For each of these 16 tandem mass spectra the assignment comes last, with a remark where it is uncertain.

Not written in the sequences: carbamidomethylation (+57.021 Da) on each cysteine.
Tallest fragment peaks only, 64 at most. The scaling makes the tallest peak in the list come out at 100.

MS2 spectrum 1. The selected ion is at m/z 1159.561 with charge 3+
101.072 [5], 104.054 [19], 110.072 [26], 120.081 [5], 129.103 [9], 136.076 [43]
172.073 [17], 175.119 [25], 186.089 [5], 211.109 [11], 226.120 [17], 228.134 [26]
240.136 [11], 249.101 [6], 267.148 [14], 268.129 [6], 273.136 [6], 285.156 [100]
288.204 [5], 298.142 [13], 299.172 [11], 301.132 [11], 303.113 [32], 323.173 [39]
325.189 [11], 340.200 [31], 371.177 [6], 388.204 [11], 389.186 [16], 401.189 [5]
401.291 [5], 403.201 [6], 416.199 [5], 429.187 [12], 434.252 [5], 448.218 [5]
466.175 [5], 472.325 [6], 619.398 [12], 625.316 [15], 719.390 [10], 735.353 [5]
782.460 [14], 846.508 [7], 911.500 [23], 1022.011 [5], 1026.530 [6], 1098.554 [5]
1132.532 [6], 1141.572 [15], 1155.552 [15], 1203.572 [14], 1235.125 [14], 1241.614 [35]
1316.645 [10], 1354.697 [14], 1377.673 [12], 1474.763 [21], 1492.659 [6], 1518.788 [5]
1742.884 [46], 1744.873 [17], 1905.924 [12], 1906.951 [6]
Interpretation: INGMYGSLGDTPVQHYPQYISQDEYFALLR as its M+1 isotope
Estimated confidence: 0.50
Competing matches: INGMYGSLGDTPVQ[Deamidated]HYPQYISQDEYFALLR [0.45]
Source protein: Trehalose-phosphatase (NCU05041, Q7RX47); Species: Neurospora crassa
Labelled peaks under the best match: 285.156: b3, 1742.884: y14, 136.076: immonium Y, 1241.614: y10, 303.113: int(NGM), 110.072: immonium H, 228.134: b2, 175.119: y1, 911.500: y7, 104.054: immonium M, 226.120: int(PQ), 172.073: int(NG), 389.186: int(YPQ), 1354.697: y11, 782.460: y6, 267.148: b3-H2O, 1905.924: y15, 429.187: int(QHY), 619.398: y5, 301.132: int(HY), 325.189: int(PVQ), 388.204: a4, 211.109: b2-NH3, 1026.530: y8, 273.136: int(HY-CO), 472.325: y4, 268.129: b3-NH3, 466.175: int(NGMY), 288.204: y2, 416.199: b4, 1022.011: y16²⁺, 101.072: immonium Q, 120.081: immonium F, 401.291: y3

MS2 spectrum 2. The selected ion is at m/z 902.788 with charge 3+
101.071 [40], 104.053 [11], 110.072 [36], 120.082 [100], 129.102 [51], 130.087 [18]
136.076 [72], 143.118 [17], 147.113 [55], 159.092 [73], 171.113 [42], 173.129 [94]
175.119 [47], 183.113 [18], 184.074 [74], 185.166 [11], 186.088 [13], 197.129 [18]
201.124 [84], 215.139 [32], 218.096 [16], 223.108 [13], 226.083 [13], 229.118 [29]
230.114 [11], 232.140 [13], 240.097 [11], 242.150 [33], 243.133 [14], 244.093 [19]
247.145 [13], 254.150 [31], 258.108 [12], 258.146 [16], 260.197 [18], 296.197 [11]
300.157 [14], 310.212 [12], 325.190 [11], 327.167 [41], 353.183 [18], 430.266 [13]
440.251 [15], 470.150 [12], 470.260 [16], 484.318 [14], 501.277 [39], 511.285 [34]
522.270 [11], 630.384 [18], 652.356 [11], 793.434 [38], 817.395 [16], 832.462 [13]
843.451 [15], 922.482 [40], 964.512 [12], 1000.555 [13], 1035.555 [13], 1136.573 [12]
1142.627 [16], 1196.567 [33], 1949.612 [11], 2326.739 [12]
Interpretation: SLSGIAVELQANEQDDIEYEQIIK as its M+1 isotope
Estimated confidence: 0.65
Competing matches: SLSGIAVELQAN[Deamidated]EQDDIEYEQIIK [0.15]
Labelled peaks under the best match: 173.129: a2, 201.124: b2, 136.076: immonium Y, 147.113: y1, 129.102: y1-H2O, 327.167: b4-H2O, 922.482: y7, 101.071: immonium Q, 793.434: y6, 511.285: b6-H2O, 242.150: int(GIA), 260.197: y2, 130.087: y1-NH3, 183.113: b2-H2O, 630.384: y5, 258.146: int(LSG), 470.260: int(VELQ), 440.251: b5-H2O, 300.157: int(AVE), 484.318: y4-NH3, 1035.555: y8

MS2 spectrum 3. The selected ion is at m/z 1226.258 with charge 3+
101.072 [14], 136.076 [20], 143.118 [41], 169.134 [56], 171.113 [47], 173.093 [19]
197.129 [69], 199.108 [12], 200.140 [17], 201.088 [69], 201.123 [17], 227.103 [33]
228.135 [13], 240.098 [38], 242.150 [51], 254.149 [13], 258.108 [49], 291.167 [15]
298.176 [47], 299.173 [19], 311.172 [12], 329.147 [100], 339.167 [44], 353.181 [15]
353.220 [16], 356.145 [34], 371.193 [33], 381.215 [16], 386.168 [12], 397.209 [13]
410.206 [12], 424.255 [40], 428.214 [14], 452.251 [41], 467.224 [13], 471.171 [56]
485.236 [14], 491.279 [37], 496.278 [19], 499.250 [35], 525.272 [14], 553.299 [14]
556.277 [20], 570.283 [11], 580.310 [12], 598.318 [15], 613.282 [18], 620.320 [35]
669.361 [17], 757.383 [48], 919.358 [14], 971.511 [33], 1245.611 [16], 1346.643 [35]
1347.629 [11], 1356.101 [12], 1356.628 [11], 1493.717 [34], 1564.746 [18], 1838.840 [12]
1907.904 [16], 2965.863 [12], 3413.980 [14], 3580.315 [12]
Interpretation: GIAEQVAPVTPEEDGLYDDIAFTME[Methyl]TLHESLGSK
Estimated confidence: 0.85
Calculated monoisotopic mass: 3675.7502 Da; Source protein: Glutamate carboxypeptidase (NCU07153, Q1K5Y1); Species: Neurospora crassa
Labelled peaks: 329.147: int(AEQ), 471.171: int(PEED), 242.150: b3, 757.383: y7, 298.176: int(PVT), 171.113: b2, 143.118: a2, 491.279: y5, 499.250: b5, 620.320: y6, 1346.643: y12, 356.145: int(PEE), 1493.717: b15, 971.511: y9, 371.193: b4, 136.076: immonium Y, 299.173: int(QVA), 1564.746: y14, 669.361: b7, 1245.611: y11, 1907.904: y17, 291.167: y3, 353.181: b4-H2O, 598.318: b6, 101.072: immonium Q, 428.214: int(AEQV), 467.224: int(LHES), 1356.101: y24²⁺, 580.310: b6-H2O, 1347.629: y24-NH3²⁺

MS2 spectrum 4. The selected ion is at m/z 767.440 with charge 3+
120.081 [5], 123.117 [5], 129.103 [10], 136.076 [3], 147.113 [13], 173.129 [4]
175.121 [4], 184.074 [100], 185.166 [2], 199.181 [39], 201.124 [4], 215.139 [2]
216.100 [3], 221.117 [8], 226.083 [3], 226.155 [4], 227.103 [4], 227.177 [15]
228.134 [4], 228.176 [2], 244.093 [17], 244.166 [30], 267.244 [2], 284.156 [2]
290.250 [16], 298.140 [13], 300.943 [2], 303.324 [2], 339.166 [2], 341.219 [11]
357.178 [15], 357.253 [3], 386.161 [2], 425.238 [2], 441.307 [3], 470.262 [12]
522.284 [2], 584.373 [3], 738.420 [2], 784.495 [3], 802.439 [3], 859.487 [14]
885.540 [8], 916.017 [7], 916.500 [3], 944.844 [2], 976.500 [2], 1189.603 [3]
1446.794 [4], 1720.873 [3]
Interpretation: LLNEIPEALSSLLTSILNLPK, carrying a sodium ion in place of a proton (+21.982 Da) at an undetermined site
Estimated confidence: 0.90
Source protein: Ran GTPase activating protein 1 (NCU03207, Q7SGW2); Species: Neurospora crassa
Labelled peaks: 199.181: a2, 244.166: y2, 357.178: int(LNE), 227.177: b2, 859.487: y16²⁺, 147.113: y1, 470.262: b4, 341.219: b3, 129.103: y1-H2O, 885.540: y8, 916.017: y17²⁺, 226.155: y2-H2O, 357.253: y3, 784.495: y7, 802.439: y15-NH3²⁺, 1189.603: b11, 584.373: y5, 339.166: int(LNE-H2O)

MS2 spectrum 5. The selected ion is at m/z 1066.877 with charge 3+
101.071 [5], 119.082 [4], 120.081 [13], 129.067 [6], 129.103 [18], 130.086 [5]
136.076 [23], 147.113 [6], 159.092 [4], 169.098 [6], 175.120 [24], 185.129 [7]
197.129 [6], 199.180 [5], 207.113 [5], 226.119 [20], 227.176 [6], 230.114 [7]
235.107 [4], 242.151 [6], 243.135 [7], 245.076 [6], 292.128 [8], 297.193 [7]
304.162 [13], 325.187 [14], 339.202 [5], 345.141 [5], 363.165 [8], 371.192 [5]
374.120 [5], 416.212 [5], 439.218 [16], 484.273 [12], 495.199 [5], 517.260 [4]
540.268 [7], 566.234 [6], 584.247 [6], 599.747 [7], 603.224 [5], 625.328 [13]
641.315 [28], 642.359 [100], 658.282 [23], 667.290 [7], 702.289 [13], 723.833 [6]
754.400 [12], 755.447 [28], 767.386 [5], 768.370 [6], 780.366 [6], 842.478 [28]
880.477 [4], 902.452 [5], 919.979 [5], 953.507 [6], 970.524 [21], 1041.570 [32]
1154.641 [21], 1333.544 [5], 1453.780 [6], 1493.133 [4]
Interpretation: QNWTALAIAYQLEGSLEQAENILTTYEK as its M+1 isotope
Estimated confidence: 0.55
Labelled peaks: 641.315: y5, 136.076: immonium Y, 129.103: y1-H2O, 439.218: y3, 754.400: y6, 540.268: y4, 147.113: y1, 768.370: b7-NH3, 584.247: b5-NH3, 130.086: y1-NH3, 101.071: a1, 767.386: b7-H2O, 880.477: b8-H2O, 159.092: immonium W

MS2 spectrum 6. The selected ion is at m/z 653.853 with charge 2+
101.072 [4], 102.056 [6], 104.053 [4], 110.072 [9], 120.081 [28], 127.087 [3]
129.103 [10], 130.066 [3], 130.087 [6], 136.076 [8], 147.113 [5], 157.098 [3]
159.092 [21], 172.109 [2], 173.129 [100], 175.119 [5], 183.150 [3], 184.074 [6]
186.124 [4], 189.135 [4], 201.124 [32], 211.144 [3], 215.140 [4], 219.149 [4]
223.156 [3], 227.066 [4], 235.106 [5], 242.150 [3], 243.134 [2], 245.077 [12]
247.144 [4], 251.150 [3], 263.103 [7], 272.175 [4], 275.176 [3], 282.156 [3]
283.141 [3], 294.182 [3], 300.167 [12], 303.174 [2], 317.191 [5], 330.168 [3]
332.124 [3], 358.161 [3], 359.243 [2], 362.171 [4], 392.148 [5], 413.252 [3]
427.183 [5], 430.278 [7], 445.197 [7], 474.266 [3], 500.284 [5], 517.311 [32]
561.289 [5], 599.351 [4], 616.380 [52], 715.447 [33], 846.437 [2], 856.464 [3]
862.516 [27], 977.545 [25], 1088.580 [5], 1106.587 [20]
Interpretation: SLEDFVVSLQR[Methyl]
Estimated confidence: 0.90
Calculated monoisotopic mass: 1305.6929 Da; Source protein: Plasma membrane ATPase (pma-1, P07038); Species: Neurospora crassa
Labelled peaks: 173.129: a2, 616.380: y5, 715.447: y6, 517.311: y4, 201.124: b2, 120.081: immonium F, 862.516: y7, 977.545: y8, 1106.587: y9, 245.077: int(ED), 300.167: y2-NH3, 263.103: int(DF), 430.278: y3, 445.197: b4, 102.056: immonium E, 317.191: y2, 392.148: int(EDF), 235.106: int(DF-CO), 500.284: y4-NH3, 1088.580: y9-H2O, 427.183: b4-H2O, 599.351: y5-NH3, 219.149: int(FV-CO), 227.066: int(ED-H2O), 189.135: y1, 215.140: int(LE-CO), 101.072: immonium Q, 247.144: int(FV), 362.171: int(DFV), 413.252: y3-NH3, 358.161: int(LED), 330.168: b3, 242.150: int(LQ), 243.134: int(LE), 172.109: y1-NH3

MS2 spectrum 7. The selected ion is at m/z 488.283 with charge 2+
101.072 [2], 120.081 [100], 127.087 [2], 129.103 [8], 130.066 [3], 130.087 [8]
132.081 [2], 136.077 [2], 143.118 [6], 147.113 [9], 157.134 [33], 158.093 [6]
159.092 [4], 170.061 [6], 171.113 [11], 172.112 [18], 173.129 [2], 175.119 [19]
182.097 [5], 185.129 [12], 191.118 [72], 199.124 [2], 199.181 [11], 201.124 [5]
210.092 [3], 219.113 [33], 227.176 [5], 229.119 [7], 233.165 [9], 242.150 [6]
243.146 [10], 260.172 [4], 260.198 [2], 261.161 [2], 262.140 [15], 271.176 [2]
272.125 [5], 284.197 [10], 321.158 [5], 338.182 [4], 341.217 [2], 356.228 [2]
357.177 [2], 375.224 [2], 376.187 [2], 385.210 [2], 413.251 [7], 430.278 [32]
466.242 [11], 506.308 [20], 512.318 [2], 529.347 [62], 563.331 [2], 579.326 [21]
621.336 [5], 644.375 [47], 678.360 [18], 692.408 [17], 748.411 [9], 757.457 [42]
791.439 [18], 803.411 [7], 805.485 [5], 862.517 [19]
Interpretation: no peptide assigned

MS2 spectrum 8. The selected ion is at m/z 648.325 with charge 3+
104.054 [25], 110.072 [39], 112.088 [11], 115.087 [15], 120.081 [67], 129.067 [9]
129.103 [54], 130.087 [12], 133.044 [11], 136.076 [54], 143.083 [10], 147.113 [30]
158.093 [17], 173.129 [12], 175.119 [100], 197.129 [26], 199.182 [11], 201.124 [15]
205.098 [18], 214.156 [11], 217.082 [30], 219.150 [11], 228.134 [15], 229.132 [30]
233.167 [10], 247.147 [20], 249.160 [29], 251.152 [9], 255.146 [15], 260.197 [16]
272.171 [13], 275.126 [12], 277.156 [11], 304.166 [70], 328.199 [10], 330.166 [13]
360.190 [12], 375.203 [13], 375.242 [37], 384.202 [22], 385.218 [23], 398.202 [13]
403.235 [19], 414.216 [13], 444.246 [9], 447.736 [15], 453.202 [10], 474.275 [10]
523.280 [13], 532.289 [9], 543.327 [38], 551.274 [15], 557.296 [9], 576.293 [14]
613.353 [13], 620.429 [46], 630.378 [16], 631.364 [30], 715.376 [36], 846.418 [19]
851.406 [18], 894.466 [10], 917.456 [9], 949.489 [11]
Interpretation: YIHHPFVMAMGDGTLPR as its M+1 isotope
Estimated confidence: 0.99
Calculated monoisotopic mass: 1940.9389 Da; Source protein: Thiamine-4 (thi-4, U9W4I4); Species: Neurospora crassa
Labelled peaks: 175.119: y1, 120.081: immonium F, 136.076: immonium Y, 110.072: immonium H, 543.327: y5, 715.376: y7, 249.160: a2, 104.054: immonium M, 846.418: y8, 158.093: y1-NH3, 551.274: b4, 447.736: b7²⁺, 255.146: y2-NH3, 523.280: a4, 414.216: b3, 398.202: b6²⁺, 272.171: y2, 277.156: b2, 112.088: immonium R-NH3, 894.466: b7, 917.456: y9

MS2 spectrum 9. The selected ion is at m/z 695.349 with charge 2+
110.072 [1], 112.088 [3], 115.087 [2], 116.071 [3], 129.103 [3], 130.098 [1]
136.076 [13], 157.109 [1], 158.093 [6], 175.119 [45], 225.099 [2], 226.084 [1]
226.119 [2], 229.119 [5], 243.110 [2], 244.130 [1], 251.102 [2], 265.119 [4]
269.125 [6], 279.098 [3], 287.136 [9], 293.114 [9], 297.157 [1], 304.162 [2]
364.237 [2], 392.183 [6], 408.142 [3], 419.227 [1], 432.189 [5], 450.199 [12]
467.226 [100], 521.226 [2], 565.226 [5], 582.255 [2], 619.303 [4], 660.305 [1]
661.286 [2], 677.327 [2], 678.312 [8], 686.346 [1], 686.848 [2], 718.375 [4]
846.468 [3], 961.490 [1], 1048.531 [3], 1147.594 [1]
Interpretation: QNVSDKVAEE[Methyl]TR
Estimated confidence: 0.80
Competing matches: QNVSDKVAE[Methyl]ETR [0.05]
Source protein: Triosephosphate isomerase (tpi-1, Q7S2Z9); Species: Neurospora crassa
Labelled peaks under the best match: 175.119: y1, 158.093: y1-NH3, 619.303: y5, 718.375: y6, 1048.531: y9, 846.468: y7, 112.088: immonium R-NH3, 243.110: b2, 686.848: parent-NH3²⁺, 225.099: b2-H2O, 961.490: y8, 226.084: b2-NH3, 157.109: y1-H2O, 1147.594: y10, 419.227: y3, 686.346: parent-H2O²⁺

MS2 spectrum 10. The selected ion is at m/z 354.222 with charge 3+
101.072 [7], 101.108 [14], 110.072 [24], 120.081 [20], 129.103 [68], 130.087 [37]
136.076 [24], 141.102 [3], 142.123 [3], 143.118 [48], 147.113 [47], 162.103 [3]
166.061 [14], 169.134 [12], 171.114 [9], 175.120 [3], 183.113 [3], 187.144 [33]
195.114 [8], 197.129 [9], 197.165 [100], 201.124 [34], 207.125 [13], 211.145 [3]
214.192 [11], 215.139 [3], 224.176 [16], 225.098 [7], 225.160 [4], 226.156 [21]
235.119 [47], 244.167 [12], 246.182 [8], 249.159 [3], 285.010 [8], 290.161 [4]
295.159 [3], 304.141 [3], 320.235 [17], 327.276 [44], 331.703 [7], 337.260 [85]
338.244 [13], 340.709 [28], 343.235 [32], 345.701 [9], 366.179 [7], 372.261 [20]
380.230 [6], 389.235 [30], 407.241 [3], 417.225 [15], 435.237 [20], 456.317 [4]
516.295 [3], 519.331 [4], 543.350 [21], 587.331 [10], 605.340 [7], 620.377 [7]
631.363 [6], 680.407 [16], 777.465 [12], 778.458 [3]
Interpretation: LGLPHSLPVK
Estimated confidence: 0.99
Calculated monoisotopic mass: 1059.6441 Da; Source protein: Small ribosomal subunit protein uS5 (NCU06047, Q7S503); Species: Neurospora crassa
Labelled peaks: 129.103: y1-H2O, 143.118: a2, 147.113: y1, 130.087: y1-NH3, 343.235: y3, 389.235: y7²⁺, 340.709: y6²⁺, 110.072: immonium H, 543.350: y5, 435.237: int(LPHS), 680.407: y6, 101.108: immonium K, 777.465: y7, 587.331: b6-H2O, 171.114: b2, 246.182: y2, 605.340: b6, 331.703: y6-H2O²⁺, 380.230: y7-H2O²⁺, 456.317: y4

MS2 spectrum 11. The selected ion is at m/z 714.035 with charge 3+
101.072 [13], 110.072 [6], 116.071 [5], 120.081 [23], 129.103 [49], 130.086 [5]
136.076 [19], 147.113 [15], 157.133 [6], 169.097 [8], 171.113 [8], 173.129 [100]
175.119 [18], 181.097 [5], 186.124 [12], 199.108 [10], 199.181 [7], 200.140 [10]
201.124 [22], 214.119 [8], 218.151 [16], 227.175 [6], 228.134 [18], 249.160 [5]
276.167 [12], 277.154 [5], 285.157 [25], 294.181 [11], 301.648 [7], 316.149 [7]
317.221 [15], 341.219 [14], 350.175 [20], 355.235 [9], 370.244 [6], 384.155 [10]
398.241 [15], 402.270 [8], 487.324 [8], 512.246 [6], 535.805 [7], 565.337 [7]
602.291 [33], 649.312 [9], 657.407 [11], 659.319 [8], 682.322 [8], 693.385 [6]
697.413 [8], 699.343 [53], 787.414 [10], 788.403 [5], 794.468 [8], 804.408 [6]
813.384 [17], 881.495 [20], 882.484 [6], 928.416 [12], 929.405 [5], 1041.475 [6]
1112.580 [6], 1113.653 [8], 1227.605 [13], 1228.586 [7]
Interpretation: KGYYFKPTIIDNPPENSR as its M+1 isotope
Estimated confidence: 0.99
Calculated monoisotopic mass: 2138.0797 Da; Source protein: aldehyde dehydrogenase (NAD(+)) (NCU09648, Q7S275); Species: Neurospora crassa
Labelled peaks: 699.343: y6, 602.291: y5, 120.081: immonium F, 350.175: y6²⁺, 136.076: immonium Y, 175.119: y1, 813.384: y7, 928.416: y8, 186.124: b2, 384.155: int(GYY), 787.414: b6, 659.319: b5, 169.097: b2-NH3, 682.322: y6-NH3, 301.648: y5²⁺, 512.246: b4

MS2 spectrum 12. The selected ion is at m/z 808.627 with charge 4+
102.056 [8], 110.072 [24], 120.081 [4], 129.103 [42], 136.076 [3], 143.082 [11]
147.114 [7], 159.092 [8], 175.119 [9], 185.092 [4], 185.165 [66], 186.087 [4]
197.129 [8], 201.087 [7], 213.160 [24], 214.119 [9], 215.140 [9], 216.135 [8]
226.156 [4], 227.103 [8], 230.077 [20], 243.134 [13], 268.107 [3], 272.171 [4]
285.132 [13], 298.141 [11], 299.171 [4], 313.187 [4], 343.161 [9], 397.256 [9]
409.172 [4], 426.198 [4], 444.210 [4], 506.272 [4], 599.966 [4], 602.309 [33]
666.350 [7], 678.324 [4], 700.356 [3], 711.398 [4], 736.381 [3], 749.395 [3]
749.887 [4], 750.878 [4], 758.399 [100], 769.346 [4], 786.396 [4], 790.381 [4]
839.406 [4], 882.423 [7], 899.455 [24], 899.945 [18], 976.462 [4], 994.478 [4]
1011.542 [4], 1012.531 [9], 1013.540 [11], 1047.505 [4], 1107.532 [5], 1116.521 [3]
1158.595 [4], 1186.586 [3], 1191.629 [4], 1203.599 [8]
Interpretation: VIEYNDEHEDN[Deamidated]EIDPSKPYMTPWRPR
Estimated confidence: 0.55
Competing matches: VIEYNDEHEDNEIDPSKPYMTPWRPR as its M+1 isotope [0.25]
Source protein: Small ribosomal subunit protein uS4m (NAM9, Q7SA90); Species: Neurospora crassa
Labelled peaks under the best match: 758.399: y12²⁺, 185.165: a2, 602.309: y9²⁺, 110.072: immonium H, 213.160: b2, 230.077: int(ND), 243.134: int(IE), 215.140: int(IE-CO), 175.119: y1, 216.135: int(SK), 159.092: immonium W, 1203.599: y9, 102.056: immonium E, 666.350: y10²⁺, 1107.532: y18-H2O²⁺, 749.887: y12-NH3²⁺, 272.171: y2, 299.171: y4-NH3²⁺, 185.092: int(PS), 994.478: y16²⁺, 711.398: y5, 790.381: y19³⁺, 313.187: int(PSK), 226.156: int(KP), 749.395: y12-H2O²⁺, 136.076: immonium Y, 1116.521: y18²⁺, 1186.586: y9-NH3

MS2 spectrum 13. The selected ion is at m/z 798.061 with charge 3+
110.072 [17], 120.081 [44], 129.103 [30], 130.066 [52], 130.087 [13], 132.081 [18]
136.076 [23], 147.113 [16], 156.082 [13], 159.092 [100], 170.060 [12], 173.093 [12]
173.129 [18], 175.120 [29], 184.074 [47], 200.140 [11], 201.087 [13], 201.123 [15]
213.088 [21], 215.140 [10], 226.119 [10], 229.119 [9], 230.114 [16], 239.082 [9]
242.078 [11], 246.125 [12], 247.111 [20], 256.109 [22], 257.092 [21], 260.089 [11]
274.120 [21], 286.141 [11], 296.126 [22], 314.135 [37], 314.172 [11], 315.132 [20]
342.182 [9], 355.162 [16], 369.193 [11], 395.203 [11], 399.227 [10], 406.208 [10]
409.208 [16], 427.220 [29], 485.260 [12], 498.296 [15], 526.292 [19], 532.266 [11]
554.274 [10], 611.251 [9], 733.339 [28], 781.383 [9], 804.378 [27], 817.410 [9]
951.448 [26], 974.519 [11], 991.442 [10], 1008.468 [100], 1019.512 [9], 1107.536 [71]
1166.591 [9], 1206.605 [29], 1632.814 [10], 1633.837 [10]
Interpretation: WSLDGSLPDTLVVGFASNHGYR as its M+1 isotope
Estimated confidence: 0.99
Calculated monoisotopic mass: 2390.1655 Da; Source protein: Alpha-1,3-glucanase (NCU08473, Q7RV24); Species: Neurospora crassa
Labelled peaks: 1008.468: y9, 159.092: immonium W, 1107.536: y10, 120.081: immonium F, 314.135: int(PDT), 1206.605: y11, 175.120: y1, 427.220: int(LPDT), 733.339: y6, 804.378: y7, 951.448: y8, 136.076: immonium Y, 296.126: int(PDT-H2O), 256.109: b2-H2O, 274.120: b2, 213.088: int(PD), 526.292: int(PDTLV), 173.129: int(SL-CO), 110.072: immonium H, 201.123: int(SL), 246.125: a2, 532.266: y4, 395.203: y3, 260.089: int(DGS), 369.193: b3-H2O, 286.141: int(LDG), 242.078: int(DGS-H2O), 215.140: int(TL), 991.442: y9-NH3, 554.274: y10²⁺, 1632.814: y15, 229.119: int(LD)

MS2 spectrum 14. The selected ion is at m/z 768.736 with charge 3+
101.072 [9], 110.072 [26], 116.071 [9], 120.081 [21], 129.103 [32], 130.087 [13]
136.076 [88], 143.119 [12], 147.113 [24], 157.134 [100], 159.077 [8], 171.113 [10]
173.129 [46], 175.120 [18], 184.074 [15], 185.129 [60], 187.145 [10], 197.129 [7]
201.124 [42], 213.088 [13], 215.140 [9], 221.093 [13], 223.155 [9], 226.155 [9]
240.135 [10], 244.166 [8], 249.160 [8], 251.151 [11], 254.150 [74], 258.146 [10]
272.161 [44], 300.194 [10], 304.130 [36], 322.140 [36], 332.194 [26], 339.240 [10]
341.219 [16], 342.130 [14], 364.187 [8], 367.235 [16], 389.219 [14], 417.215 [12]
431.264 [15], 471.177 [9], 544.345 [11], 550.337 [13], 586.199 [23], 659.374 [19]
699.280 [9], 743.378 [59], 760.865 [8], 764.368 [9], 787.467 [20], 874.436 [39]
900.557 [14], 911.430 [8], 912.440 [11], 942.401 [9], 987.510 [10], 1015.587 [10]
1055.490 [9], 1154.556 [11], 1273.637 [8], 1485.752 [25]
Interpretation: AISLYGTLPDEEDIKDIVGQK
Estimated confidence: 0.99
Calculated monoisotopic mass: 2303.1897 Da; Source protein: Elongation factor 2 (cot-3, Q96X45); Species: Neurospora crassa
Labelled peaks: 157.134: a2, 136.076: immonium Y, 254.150: b3-H2O, 185.129: b2, 743.378: y13²⁺, 173.129: int(IS-CO), 272.161: b3, 201.124: int(IS), 304.130: int(YGT-H2O), 322.140: int(YGT), 129.103: y1-H2O, 332.194: y3, 1485.752: y13, 147.113: y1, 586.199: int(PDEED), 787.467: y7, 659.374: y6, 367.235: b4-H2O, 431.264: y4, 900.557: y8, 342.130: int(PDE), 221.093: int(YG), 213.088: int(PD), 130.087: y1-NH3, 544.345: y5, 187.145: int(TL-CO), 258.146: y2-NH3, 1015.587: y9, 101.072: immonium Q, 215.140: int(TL), 471.177: int(PDEE), 159.077: int(GT), 244.166: a3, 364.187: int(SLY), 197.129: int(TL-H2O)

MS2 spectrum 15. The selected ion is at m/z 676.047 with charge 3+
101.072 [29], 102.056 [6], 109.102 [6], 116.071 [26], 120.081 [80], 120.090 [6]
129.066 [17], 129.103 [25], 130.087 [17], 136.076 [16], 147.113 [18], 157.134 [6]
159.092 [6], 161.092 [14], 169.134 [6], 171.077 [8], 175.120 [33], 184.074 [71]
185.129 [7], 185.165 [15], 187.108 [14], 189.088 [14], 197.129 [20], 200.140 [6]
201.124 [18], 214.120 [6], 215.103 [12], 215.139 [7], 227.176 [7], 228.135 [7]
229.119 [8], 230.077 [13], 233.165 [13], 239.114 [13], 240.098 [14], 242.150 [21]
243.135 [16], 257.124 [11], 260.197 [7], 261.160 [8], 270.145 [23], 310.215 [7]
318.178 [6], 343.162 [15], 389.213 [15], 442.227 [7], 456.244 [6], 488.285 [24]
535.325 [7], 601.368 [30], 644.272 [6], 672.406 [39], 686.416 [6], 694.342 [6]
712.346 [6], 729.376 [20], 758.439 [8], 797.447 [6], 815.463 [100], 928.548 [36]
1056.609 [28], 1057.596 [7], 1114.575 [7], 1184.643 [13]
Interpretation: TSVVDNIIQQIE[Methyl]AIVAE[Methyl]R
Estimated confidence: 0.90
Calculated monoisotopic mass: 2025.1106 Da; Source protein: RNA binding effector protein Scp160 (NCU03897, V5IM50); Species: Neurospora crassa
Labelled peaks: 815.463: y7, 672.406: y6, 928.548: y8, 175.120: y1, 601.368: y5, 101.072: immonium Q, 1056.609: y9, 488.285: y4, 270.145: b3-H2O, 729.376: b7, 389.213: y3, 343.162: int(DNI), 189.088: b2, 161.092: a2, 171.077: b2-H2O, 442.227: int(VDNI), 712.346: b7-NH3, 456.244: int(DNII), 797.447: y7-H2O, 318.178: y2

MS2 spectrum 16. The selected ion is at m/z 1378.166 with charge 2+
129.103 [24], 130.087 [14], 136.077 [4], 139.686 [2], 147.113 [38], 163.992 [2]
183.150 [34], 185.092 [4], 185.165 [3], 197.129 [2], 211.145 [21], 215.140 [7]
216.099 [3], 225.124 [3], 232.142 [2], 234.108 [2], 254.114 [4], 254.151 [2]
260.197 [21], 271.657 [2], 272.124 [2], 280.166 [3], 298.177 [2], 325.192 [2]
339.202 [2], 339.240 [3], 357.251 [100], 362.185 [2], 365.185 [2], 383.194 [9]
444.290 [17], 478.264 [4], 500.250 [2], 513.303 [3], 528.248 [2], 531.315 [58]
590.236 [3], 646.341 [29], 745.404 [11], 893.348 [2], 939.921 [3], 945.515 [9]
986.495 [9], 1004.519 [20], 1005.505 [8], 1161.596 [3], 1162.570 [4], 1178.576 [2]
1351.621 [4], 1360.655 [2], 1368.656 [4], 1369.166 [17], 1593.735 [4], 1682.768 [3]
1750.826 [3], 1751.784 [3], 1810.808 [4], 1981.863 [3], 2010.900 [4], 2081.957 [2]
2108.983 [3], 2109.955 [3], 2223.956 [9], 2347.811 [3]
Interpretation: ELGTYGNLRPCNFASESLVDSSPLK as its M+1 isotope
Estimated confidence: 0.55
Competing matches: ELGTYGN[Deamidated]LRPCNFASESLVDSSPLK [0.15]; ELGTYGNLRPCN[Deamidated]FASESLVDSSPLK [0.05]
Labelled peaks under the best match: 357.251: y3, 531.315: y5, 147.113: y1, 183.150: int(PL-CO), 646.341: y6, 129.103: y1-H2O, 211.145: int(PL), 260.197: y2, 1004.519: b9, 1369.166: parent-NH3²⁺, 444.290: y4, 130.087: y1-NH3, 745.404: y7, 986.495: b9-H2O, 945.515: y9, 383.194: b4-H2O, 215.140: a2, 1368.656: parent-H2O²⁺, 1593.735: b14, 254.114: int(SSP-H2O), 185.092: int(SP), 136.077: immonium Y, 513.303: y5-H2O, 590.236: int(PCNFA), 339.240: y3-H2O, 2108.983: b19, 280.166: int(SPL-H2O), 225.124: b2-H2O, 939.921: b17-H2O²⁺, 1161.596: y11, 1750.826: y16, 298.177: int(SPL), 272.124: int(SSP)

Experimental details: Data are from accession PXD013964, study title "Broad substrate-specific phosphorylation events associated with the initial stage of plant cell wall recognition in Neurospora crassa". Species of origin: Neurospora crassa. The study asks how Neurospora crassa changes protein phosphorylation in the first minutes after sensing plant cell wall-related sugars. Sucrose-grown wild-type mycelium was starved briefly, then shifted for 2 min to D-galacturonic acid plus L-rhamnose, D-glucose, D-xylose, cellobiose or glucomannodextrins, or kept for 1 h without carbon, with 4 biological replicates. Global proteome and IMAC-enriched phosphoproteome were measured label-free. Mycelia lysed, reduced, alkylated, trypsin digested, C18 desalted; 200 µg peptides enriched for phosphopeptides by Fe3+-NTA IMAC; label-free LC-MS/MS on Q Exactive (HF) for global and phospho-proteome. Sample details: strain: FGSC 2489; genotype: wild type; medium: Vogel's salts, pre-grown on 2% sucrose; treatment: cellobiose; dose: 0.5%; time: 2 minute. Digest: trypsin.